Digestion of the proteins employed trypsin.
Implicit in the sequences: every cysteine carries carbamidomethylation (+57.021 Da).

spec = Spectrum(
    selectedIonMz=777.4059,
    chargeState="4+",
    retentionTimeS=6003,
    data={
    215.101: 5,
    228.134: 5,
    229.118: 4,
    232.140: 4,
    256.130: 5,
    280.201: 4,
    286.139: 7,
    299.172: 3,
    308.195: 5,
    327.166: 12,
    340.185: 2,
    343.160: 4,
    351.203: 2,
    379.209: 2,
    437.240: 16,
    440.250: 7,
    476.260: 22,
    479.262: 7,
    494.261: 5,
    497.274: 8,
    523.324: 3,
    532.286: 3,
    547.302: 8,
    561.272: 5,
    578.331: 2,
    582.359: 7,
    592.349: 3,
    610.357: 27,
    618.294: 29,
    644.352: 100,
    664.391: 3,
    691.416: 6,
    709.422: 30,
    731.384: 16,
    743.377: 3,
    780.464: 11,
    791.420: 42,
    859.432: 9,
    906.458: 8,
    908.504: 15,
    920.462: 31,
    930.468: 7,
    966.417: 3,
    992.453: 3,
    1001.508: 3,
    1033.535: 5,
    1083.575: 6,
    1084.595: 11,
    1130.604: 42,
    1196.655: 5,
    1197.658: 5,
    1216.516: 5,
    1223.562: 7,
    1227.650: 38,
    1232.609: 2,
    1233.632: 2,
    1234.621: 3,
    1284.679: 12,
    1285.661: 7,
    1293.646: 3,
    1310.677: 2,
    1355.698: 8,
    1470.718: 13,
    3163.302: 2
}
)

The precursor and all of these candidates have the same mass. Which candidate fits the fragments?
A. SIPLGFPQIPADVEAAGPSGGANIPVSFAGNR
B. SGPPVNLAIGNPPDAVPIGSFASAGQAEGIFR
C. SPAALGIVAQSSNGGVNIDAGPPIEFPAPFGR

C, SPAALGIVAQSSNGGVNIDAGPPIEFPAPFGR.

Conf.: 99%
Annotation:
- 228.134: a3
- 229.118: int. ID
- 232.140: y2
- 256.130: b3
- 299.172: a4
- 308.195: int. PPI
- 327.166: b4
- 340.185: int. PIE
- 343.160: int. NID
- 379.209: y3
- 437.240: int. PPIE
- 440.250: b5
- 476.260: y4
- 479.262: b6-H2O
- 497.274: b6
- 523.324: int. PAALGI
- 547.302: y5
- 582.359: a7
- 592.349: b7-H2O
- 610.357: b7
- 644.352: y6
- 691.416: b8-H2O
- 709.422: b8
- 731.384: y30⁴⁺
- 780.464: b9
- 791.420: y7
- 908.504: b10
- 920.462: y8
- 1033.535: y9
- 1130.604: y10
- 1227.650: y11
- 1284.679: y12
- 1293.646: b15-NH3
- 1310.677: b15
- 1355.698: y13
- 1470.718: y14